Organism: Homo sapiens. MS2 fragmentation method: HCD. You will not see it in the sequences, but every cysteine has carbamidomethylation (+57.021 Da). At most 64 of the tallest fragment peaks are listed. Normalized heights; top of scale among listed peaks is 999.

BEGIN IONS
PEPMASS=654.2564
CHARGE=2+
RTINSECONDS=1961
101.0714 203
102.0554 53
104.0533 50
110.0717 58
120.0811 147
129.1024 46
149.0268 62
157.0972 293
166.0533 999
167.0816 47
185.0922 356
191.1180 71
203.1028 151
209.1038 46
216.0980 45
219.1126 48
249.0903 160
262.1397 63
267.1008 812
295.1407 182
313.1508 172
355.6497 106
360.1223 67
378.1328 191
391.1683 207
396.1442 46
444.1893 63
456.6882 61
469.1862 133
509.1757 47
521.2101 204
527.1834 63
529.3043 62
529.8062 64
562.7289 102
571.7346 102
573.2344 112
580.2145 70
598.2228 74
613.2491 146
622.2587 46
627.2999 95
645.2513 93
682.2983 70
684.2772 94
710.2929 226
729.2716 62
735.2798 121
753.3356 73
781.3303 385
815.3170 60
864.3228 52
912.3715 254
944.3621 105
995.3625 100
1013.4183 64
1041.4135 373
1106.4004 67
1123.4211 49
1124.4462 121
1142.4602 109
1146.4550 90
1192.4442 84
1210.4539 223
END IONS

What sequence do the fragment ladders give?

The precursor at m/z 654.2564 with charge 2+ has a neutral mass of 1306.498 Da.

The y ladder begins at 19.018 (water plus a proton) and is read from the C-terminus:
y1 166.0533: +147.0355 = M(+15.99)
y2 267.1008: +101.0475 = T
y3 396.1442: +129.0434 = E
y4 527.1834: +131.0392 = M
y5 598.2228: +71.0394 = A
y6 735.2798: +137.0570 = H
y7 864.3228: +129.0430 = E
y8 995.3625: +131.0397 = M
y9 1123.4211: +128.0586 = Q
y10 1210.4539: +87.0328 = S
What remains between the final y ion and the whole peptide (MH+)? 97.05 = P

b series, read from the N-terminus, starting from a proton (1.007):
b2 185.0922: +184.0849 = possibly P + S
b3 313.1508: +128.0586 = Q
b4 444.1893: +131.0385 = M
b5 573.2344: +129.0451 = E
b6 710.2929: +137.0585 = H
b7 781.3303: +71.0374 = A
b8 912.3715: +131.0412 = M
b9 1041.4135: +129.0420 = E
b10 1142.4602: +101.0467 = T
Gap from the last b ion to MH+ - H2O: 147.03 = M(+15.99)

The peptide matched here is PSQMEHAMETM(ox); its mass is calculated as 1306.499 Da.

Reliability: 99%
Fragment matches:
166.05	y1
267.10	y2
396.14	y3
527.18	y4
598.22	y5
735.28	y6
864.32	y7
995.36	y8
1123.42	y9
1210.45	y10
185.09	b2
313.15	b3
444.19	b4
573.23	b5
710.29	b6
355.65	b6(2+)
781.33	b7
391.17	b7(2+)
912.37	b8
456.69	b8(2+)
1041.41	b9
521.21	b9(2+)
1142.46	b10
571.73	b10(2+)
203.10	y2-64
249.09	y2-18
378.13	y3-18
509.18	y4-18
580.21	y5-18
1106.40	y9-17
1146.46	y10-64
1192.44	y10-18
167.08	b2-18
295.14	b3-18
1124.45	b10-18
562.73	b10-18(2+)
157.10	a2
682.30	a6
753.34	a7
1013.42	a9
622.26	parent-64(2+)
645.25	parent-18(2+)
209.10	internal HA
216.10	internal SQ
469.19	internal MEHA
101.07	immonium Q
102.06	immonium E
104.05	immonium M
110.07	immonium H